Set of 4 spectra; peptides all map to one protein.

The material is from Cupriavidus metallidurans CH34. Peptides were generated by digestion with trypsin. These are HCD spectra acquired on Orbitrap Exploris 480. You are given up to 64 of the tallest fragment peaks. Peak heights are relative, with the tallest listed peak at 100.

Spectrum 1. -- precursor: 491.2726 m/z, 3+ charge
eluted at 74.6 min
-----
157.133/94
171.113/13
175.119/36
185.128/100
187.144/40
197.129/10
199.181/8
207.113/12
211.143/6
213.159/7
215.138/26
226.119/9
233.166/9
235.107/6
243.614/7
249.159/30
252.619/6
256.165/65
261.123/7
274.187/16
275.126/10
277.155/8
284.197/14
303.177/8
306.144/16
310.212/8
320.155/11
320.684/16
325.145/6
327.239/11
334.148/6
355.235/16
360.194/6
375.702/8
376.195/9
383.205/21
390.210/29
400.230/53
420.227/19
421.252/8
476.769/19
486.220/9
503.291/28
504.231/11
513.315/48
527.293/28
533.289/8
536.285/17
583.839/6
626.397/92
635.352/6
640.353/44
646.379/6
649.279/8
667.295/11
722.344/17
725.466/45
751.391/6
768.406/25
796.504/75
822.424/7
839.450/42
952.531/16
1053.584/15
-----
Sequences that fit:
1. AAYLTLAQHLSGAR (firm)
Peaks accounted for:
  175.12 y1
  303.18 y3
  390.21 y4
  503.29 y5
  640.35 y6
  320.68 y6^2
  768.41 y7
  839.45 y8
  420.23 y8^2
  952.53 y9
  476.77 y9^2
  1053.58 y10
  527.29 y10^2
  583.84 y11^2
  306.14 b3
  751.39 y7-17
  375.70 y7-18^2
  376.20 y7-17^2
  822.42 y8-17
  533.29 b10-17^2
Another precursor seems to contribute: ALAVILPQR (2+), giving b2 185.13, b3 256.17, b4 355.24, y3 400.23, y4 513.32, y5 626.40, y6 725.47, y7 796.50

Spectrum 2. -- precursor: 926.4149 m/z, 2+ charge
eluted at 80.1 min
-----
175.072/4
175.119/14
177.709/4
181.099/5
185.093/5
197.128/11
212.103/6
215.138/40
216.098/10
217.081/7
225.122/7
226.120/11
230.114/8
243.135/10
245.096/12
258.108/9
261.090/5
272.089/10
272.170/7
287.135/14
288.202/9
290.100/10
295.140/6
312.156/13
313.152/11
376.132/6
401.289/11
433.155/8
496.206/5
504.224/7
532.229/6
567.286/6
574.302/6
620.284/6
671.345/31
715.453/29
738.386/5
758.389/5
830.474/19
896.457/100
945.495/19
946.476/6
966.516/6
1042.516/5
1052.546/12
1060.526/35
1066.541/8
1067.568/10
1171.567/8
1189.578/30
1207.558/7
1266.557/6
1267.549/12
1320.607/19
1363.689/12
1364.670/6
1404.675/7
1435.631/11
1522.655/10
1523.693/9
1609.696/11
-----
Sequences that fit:
1. ELSSDMEDDDGGTVLLR (firm)
Peaks accounted for:
  175.12 y1
  288.20 y2
  401.29 y3
  715.45 y7
  830.47 y8
  945.50 y9
  1060.53 y10
  1189.58 y11
  1320.61 y12
  1435.63 y13
  1522.66 y14
  1609.70 y15
  243.14 b2
  532.23 b5
  1042.52 y10-18
  1171.57 y11-18
  225.12 b2-18
  312.16 b3-18
  215.14 a2
  175.07 int. SS
  216.10 int. GGT
  261.09 int. ME
  272.09 int. SSD-18
  290.10 int. SSD

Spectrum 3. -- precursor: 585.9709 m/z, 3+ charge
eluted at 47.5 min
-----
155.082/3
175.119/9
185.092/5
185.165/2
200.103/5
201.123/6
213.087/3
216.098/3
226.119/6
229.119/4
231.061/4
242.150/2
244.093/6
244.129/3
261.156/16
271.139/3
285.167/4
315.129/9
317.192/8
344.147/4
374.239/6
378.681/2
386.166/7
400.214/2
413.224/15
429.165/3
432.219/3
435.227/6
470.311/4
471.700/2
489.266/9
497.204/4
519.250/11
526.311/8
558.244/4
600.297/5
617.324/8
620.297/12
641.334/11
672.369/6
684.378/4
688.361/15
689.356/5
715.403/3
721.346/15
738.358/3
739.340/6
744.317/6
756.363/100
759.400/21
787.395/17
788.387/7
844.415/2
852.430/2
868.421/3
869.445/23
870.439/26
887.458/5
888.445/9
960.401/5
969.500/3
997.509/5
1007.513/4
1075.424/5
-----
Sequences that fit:
1. RQQLDDLQAAQDINK (firm)
Peaks accounted for:
  261.16 y2
  374.24 y3
  489.27 y4
  617.32 y5
  688.36 y6
  759.40 y7
  887.46 y8
  285.17 b2
  413.22 b3
  526.31 b4
  641.33 b5
  756.36 b6
  378.68 b6^2
  869.45 b7
  435.23 b7^2
  997.51 b8
  244.13 y2-17
  600.30 y5-17
  870.44 y8-17
  738.36 b6-18
  739.34 b6-17
  200.10 int. QA
  201.12 int. LD-28
  216.10 int. QD-28
  229.12 int. LD
  231.06 int. DD
  242.15 int. QL
  244.09 int. QD
  271.14 int. QAA
  315.13 int. AQD
  344.15 int. LDD
  386.17 int. AAQD
Another precursor seems to contribute: RTIVSDDTFTTSDAAR (3+), giving y1 175.12, y3 317.19, y4 432.22, b4 470.31, y5 519.25, y6 620.30, b6 672.37, y7 721.35, b7 787.40, y8 868.42, b8 888.45

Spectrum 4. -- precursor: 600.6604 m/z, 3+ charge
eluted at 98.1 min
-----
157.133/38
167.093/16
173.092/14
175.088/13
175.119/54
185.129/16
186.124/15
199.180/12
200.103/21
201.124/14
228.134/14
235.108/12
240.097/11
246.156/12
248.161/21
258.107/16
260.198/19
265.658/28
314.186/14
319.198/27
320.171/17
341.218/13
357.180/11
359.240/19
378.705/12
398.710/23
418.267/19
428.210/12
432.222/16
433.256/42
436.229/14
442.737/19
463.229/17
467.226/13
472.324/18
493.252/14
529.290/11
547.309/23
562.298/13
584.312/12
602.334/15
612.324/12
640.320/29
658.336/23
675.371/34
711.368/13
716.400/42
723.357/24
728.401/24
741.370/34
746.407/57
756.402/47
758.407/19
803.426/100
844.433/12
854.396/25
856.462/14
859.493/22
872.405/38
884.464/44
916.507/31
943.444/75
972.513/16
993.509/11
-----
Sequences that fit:
1. YRLPPEQLSDELLAR (firm)
Peaks accounted for:
  175.12 y1
  246.16 y2
  359.24 y3
  472.32 y4
  716.40 y6
  803.43 y7
  916.51 y8
  320.17 b2
  433.26 b3
  265.66 b4^2
  314.19 b5^2
  756.40 b6
  378.71 b6^2
  884.46 b7
  442.74 b7^2
  856.46 a7

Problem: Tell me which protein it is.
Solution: DNA repair protein RecN (recN, Q1LPP2).

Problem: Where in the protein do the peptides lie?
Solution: ELSSDMEDDDGGTVLLR (82-98), YRLPPEQLSDELLAR (318-332), RQQLDDLQAAQDINK (333-347), AAYLTLAQHLSGAR (357-370).

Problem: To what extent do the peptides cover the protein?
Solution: The peptides cover 61 of the 589 residues, i.e. 10%.